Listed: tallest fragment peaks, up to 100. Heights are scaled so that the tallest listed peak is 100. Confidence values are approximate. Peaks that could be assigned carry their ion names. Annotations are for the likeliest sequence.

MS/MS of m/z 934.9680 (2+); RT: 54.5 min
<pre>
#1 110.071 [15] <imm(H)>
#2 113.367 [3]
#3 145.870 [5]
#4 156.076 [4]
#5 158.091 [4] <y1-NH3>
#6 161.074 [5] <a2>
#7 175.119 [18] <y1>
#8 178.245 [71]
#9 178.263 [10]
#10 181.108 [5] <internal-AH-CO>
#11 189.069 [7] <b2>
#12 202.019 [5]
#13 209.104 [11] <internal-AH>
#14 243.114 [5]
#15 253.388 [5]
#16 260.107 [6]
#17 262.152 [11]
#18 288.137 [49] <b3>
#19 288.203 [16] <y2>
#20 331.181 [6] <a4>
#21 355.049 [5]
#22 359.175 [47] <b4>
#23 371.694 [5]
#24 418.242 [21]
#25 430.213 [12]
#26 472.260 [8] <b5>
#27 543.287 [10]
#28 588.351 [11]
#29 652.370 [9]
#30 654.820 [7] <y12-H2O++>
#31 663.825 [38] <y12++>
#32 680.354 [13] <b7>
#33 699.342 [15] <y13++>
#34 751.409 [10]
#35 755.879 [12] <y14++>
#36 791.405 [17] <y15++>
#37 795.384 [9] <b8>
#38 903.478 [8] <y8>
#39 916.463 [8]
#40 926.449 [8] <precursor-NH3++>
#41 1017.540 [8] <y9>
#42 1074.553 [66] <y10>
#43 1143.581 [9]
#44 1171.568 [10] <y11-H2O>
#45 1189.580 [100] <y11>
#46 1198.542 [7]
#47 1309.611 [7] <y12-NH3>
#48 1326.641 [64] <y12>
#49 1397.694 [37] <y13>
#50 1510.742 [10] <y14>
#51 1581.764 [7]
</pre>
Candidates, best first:
1) GMVAIAHN(deam)GNLTNASELR, probability 99%
Mods: deamidation on N8
Elemental formula: C77H129N25O27S
Monoisotopic mass: 1867.9210 Da
Share of listed intensity explained: 72%
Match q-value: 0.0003
Neutral mass: 1867.921 Da
Stretches of unproven order: G1-M2, L11-E16

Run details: Species sampled: Moorella thermoacetica ATCC 39073. Sample conditions: strain: ATCC 39073. Protease for the digest: trypsin. Mass spectrometer: Orbitrap Fusion Lumos. Fragmentation method: HCD.